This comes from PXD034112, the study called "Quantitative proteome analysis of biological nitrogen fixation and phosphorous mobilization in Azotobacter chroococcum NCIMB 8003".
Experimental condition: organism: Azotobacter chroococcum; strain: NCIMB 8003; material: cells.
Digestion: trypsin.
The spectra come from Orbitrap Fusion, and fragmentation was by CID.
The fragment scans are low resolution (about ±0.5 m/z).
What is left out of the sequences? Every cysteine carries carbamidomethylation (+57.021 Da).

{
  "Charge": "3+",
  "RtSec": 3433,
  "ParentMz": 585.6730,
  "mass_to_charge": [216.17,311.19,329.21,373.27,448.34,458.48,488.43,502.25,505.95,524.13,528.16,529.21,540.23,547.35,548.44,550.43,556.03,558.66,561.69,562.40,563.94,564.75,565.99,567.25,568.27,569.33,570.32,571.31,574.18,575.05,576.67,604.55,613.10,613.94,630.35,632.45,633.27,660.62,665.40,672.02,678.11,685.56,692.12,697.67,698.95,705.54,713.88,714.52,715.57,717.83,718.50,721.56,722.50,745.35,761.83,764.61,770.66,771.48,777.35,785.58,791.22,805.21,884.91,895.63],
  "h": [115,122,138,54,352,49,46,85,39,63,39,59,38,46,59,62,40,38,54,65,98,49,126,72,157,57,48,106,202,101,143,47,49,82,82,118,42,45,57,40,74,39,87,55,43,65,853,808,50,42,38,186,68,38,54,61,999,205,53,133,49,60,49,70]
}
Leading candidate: SKLPNWANLDKDLLK
Estimated confidence: 99%
Modified residues: none
Elemental formula: C80H131N21O23
Precursor mass error: +13.9 ppm
Bond coverage: 6 of 14
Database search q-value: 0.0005
Neutral mass: 1753.997 Da
Identified fragments: {"y13 2+": 770.66, "y12 2+": 713.88, "b3": 329.21, "b3-H2O": 311.19, "b2": 216.17, "b12 2+": 692.12, "y11 2+": 665.40, "y3": 373.27, "y4": 488.43, "b5": 540.23}